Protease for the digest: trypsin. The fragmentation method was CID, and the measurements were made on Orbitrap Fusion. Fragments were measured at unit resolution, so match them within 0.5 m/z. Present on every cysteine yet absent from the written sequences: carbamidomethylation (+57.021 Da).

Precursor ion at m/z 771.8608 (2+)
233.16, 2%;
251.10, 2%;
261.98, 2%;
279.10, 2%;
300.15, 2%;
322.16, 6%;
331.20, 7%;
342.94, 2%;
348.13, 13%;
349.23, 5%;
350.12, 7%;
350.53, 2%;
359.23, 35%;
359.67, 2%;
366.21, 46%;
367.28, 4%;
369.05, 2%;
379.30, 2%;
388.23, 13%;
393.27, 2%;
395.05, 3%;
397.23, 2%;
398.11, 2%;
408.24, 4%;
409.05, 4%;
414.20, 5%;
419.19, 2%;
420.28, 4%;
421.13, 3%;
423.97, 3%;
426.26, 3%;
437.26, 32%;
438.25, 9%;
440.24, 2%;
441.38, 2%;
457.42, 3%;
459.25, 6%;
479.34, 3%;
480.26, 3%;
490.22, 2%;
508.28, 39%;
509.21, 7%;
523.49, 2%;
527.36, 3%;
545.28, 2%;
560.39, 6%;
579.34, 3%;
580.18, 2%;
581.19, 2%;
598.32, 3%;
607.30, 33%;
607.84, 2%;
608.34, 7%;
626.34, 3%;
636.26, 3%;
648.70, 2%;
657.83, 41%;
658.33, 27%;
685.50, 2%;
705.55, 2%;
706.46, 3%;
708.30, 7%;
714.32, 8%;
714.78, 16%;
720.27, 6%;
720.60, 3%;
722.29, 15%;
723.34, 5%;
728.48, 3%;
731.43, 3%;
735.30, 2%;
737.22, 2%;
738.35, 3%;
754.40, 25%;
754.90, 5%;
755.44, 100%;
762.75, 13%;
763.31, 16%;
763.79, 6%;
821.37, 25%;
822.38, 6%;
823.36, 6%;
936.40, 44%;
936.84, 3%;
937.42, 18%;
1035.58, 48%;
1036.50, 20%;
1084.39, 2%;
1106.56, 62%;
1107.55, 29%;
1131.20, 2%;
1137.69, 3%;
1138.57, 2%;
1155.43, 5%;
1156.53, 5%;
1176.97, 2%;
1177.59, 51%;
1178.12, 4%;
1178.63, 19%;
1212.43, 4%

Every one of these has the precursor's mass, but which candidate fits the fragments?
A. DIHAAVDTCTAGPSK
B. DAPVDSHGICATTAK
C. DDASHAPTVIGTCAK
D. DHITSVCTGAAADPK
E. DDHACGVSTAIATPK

Select A (DIHAAVDTCTAGPSK). The matched b and y ions number 21 for A, 7 for B, 5 for C, 5 for D and 3 for E.

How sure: firm, 99%
Annotation: 1106.56 is y(11); 1177.59 is y(12); 1035.58 is y(10); 366.21 is b(3); 936.40 is y(9); 657.83 is y(13) 2+; 508.28 is b(5); 607.30 is b(6); 437.26 is b(4); 1107.55 is y(11) isotope; 821.37 is y(8); 1036.50 is y(10) isotope; 714.78 is y(14) 2+; 722.29 is b(7); 388.23 is y(4); 348.13 is b(3)-H2O; 762.75 is p-H2O 2+; 438.25 is b(4) isotope; 509.21 is b(5) isotope; 331.20 is y(3); 459.25 is y(5); 823.36 is b(8); 720.27 is y(7); 560.39 is y(6); 822.38 is y(8) isotope; 723.34 is b(7) isotope; 367.28 is b(3) isotope; 579.34 is a(6); 490.22 is b(5)-H2O; 419.19 is b(4)-H2O